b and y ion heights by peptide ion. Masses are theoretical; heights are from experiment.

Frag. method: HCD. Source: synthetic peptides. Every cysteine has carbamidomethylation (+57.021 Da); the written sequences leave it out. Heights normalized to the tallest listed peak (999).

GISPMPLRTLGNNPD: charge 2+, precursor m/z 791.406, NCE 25
171.113 75 b(2)
231.098 999 y(2)
258.145 87 b(3)
345.140 112 y(3)
355.198 25 b(4)
459.183 10 y(4)
486.238 43 b(5)
516.205 37 y(5)
548.791 90 y(10)^2+
583.291 7 b(6)
614.311 22 y(11)^2+
619.340 12 b(12)^2+
629.289 21 y(6)
662.838 355 y(12)^2+
676.361 53 b(13)^2+
696.375 19 b(7)
706.354 163 y(13)^2+
724.888 18 b(14)^2+
730.337 11 y(7)
852.476 20 b(8)
886.438 45 y(8)
953.524 38 b(9)
999.522 14 y(9)
1066.608 115 b(10)
1096.575 375 y(10)
1123.629 34 b(11)
1227.615 30 y(11)
1237.672 106 b(12)
1324.668 148 y(12)
1351.715 411 b(13)
1411.700 32 y(13)

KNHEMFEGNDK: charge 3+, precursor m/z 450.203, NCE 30
147.113 999 y(1)
255.127 93 b(4)^2+
262.140 273 y(2)
320.647 70 b(5)^2+
355.161 90 y(6)^2+
380.204 337 b(3)
433.204 928 y(4)
509.247 268 b(4)
544.235 464 b(9)^2+
562.247 890 y(5)
640.287 273 b(5)
709.315 750 y(6)

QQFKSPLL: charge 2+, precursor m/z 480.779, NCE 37
132.102 999 y(1)
245.186 294 y(2)
257.124 190 b(2)
342.239 488 y(3)
358.690 22 b(6)^2+
404.193 86 b(3)
415.232 62 b(7)^2+
429.271 205 y(4)
532.288 27 b(4)
557.366 93 y(5)
619.320 66 b(5)
704.434 89 y(6)
829.457 24 b(7)

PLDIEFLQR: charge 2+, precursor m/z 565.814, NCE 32
175.119 67 y(1)
211.144 172 b(2)
303.178 39 y(2)
326.171 359 b(3)
403.232 4 y(6)^2+
416.262 50 y(3)
439.255 37 b(4)
563.330 206 y(4)
568.298 24 b(5)
692.373 338 y(5)
715.366 14 b(6)
805.457 295 y(6)
828.450 3 b(7)
920.484 999 y(7)
1033.568 394 y(8)

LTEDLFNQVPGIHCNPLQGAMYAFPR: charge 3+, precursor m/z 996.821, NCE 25
175.119 43 y(1)
215.139 28 b(2)
272.172 28 y(2)
459.209 59 b(4)
572.293 35 b(5)
625.821 41 y(11)^2+
719.361 39 b(6)
784.381 29 y(6)
831.387 95 y(14)^2+
833.404 31 b(7)
912.440 112 y(8)
916.440 48 y(16)^2+
961.463 63 b(8)
964.967 999 y(17)^2+
974.983 27 b(17)^2+
1014.501 231 y(18)^2+
1040.498 80 y(9)
1060.531 114 b(9)
1078.530 59 y(19)^2+
1135.552 233 y(20)^2+
1209.086 252 y(21)^2+
1250.635 36 y(11)
1265.628 69 y(22)^2+
1323.141 51 y(23)^2+
1387.662 24 y(24)^2+

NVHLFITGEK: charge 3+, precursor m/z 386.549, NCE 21
147.113 72 y(1)
167.092 8 y(3)^2+
214.119 15 b(2)
217.616 194 y(4)^2+
232.634 6 b(4)^2+
274.158 50 y(5)^2+
276.155 29 y(2)
306.169 15 b(5)^2+
333.177 340 y(3)
351.178 49 b(3)
362.711 7 b(6)^2+
413.235 15 b(7)^2+
434.225 999 y(4)
464.262 150 b(4)
472.764 161 y(8)^2+
522.298 124 y(9)^2+
547.309 158 y(5)
611.330 388 b(5)
694.377 47 y(6)
724.414 62 b(6)
807.461 55 y(7)

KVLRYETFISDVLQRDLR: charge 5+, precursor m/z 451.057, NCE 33
175.119 254 y(1)
228.171 10 b(2)
288.203 999 y(2)
344.198 63 y(5)^2+
395.235 55 b(6)^2+
400.741 251 y(6)^2+
403.230 27 y(3)
445.758 233 b(7)^2+
450.275 372 y(7)^2+
488.272 17 y(12)^3+
497.356 10 b(4)
507.788 295 y(8)^2+
519.293 365 b(8)^2+
522.296 13 b(13)^3+
551.304 766 y(9)^2+
575.835 61 b(9)^2+
607.846 37 y(10)^2+
676.864 12 b(11)^2+
789.462 42 b(6)
890.509 60 b(7)
1037.578 52 b(8)

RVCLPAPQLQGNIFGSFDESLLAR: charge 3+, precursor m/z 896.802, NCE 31
175.119 101 y(1)
246.156 61 y(2)
256.177 13 b(2)
313.676 24 b(5)^2+
349.194 27 b(6)^2+
359.240 66 y(3)
397.721 18 b(7)^2+
416.207 52 b(3)
461.750 69 b(8)^2+
472.324 42 y(4)
518.292 101 b(9)^2+
529.292 233 b(4)
559.356 111 y(5)
582.321 32 b(10)^2+
610.832 100 b(11)^2+
621.312 59 y(11)^2+
626.344 33 b(5)
667.854 34 b(12)^2+
688.399 197 y(6)
697.381 999 b(6)
724.396 152 b(13)^2+
763.386 10 y(14)^2+
794.434 21 b(7)
797.930 11 b(14)^2+
803.426 138 y(7)
922.493 357 b(8)
950.494 149 y(8)
996.513 33 y(18)^2+
1035.577 170 b(9)
1037.526 159 y(9)
1080.558 9 y(20)^2+
1094.548 583 y(10)
1163.635 90 b(10)
1220.657 34 b(11)
1241.616 632 y(11)
1334.700 103 b(12)
1354.700 76 y(12)
1447.784 41 b(13)
1468.743 41 y(13)
1525.765 130 y(14)
1594.852 8 b(14)
1653.823 34 y(15)

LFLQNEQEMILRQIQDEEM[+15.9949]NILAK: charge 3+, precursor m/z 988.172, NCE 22
147.113 96 y(1)
218.150 249 y(2)
261.160 999 b(2)
374.244 501 b(3)
502.302 223 b(4)
616.345 115 b(5)
802.409 229 y(13)^2+
858.951 295 y(14)^2+
878.974 198 b(14)^2+
915.493 145 y(15)^2+
981.013 194 y(16)^2+
1045.535 208 y(17)^2+
1078.509 238 y(9)
1109.564 248 y(18)^2+
1174.085 204 y(19)^2+
1206.567 248 y(10)
1231.107 356 y(20)^2+
1295.136 200 y(21)^2+
1351.678 197 y(22)^2+

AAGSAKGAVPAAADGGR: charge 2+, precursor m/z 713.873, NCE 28
143.081 5 b(2)
175.119 8 y(1)
200.103 8 b(3)
287.135 29 b(4)
289.162 75 y(3)
358.172 60 b(5)
404.189 4 y(4)
475.226 8 y(5)
486.267 64 b(6)
535.291 57 y(12)^2+
543.289 34 b(7)
546.263 8 y(6)
570.810 21 y(13)^2+
614.326 102 b(8)
617.300 4 y(7)
642.836 35 y(15)^2+
678.355 18 y(16)^2+
713.394 724 b(9)
714.353 999 y(8)
810.447 3 b(10)
813.421 55 y(9)
881.484 4 b(11)
884.458 41 y(10)
941.480 242 y(11)
952.521 4 b(12)
1023.558 6 b(13)
1069.575 49 y(12)
1138.585 22 b(14)
1140.612 15 y(13)
1227.644 3 y(14)
1252.628 4 b(16)

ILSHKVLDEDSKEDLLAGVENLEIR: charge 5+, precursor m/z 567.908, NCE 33
175.119 357 y(1)
227.175 251 b(2)
265.668 54 y(4)^2+
288.203 853 y(2)
396.261 67 b(7)^2+
417.246 999 y(3)
436.745 48 y(7)^2+
530.330 446 y(4)
537.274 72 b(14)^3+
574.968 146 b(15)^3+
612.663 70 b(16)^3+
636.342 85 b(17)^3+
644.373 720 y(5)
655.349 193 b(18)^3+
671.372 77 y(12)^2+
678.430 101 b(6)
683.372 78 b(12)^2+
773.415 309 y(6)
805.407 194 b(14)^2+
841.441 76 y(22)^3+
861.949 252 b(15)^2+
918.491 136 b(16)^2+
982.520 497 b(18)^2+
1032.055 85 b(19)^2+

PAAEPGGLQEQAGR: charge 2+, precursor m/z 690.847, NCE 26
169.097 142 b(2)
175.119 32 y(1)
232.140 24 y(2)
240.134 170 b(3)
303.178 16 y(3)
369.177 575 b(4)
431.236 23 y(4)
466.230 28 b(5)
506.762 280 y(10)^2+
560.279 34 y(5)
571.283 37 y(11)^2+
580.273 29 b(7)
606.802 27 y(12)^2+
642.321 28 y(13)^2+
688.337 42 y(6)
693.357 19 b(8)
858.443 31 y(8)
915.464 60 y(9)
950.458 18 b(10)
1012.517 999 y(10)
1141.560 87 y(11)
1212.597 112 y(12)
1283.634 42 y(13)

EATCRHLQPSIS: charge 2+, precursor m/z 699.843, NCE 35
110.071 122 H immonium
201.087 66 b(2)
219.134 194 y(2)
306.166 44 y(3)
378.166 211 b(6)^2+
403.219 447 y(4)
434.708 310 b(7)^2+
498.738 936 b(8)^2+
547.264 37 b(9)^2+
590.780 145 b(10)^2+
618.266 294 b(5)
755.325 483 b(6)
868.409 561 b(7)
996.468 999 b(8)
1097.552 54 y(9)
1180.553 43 b(10)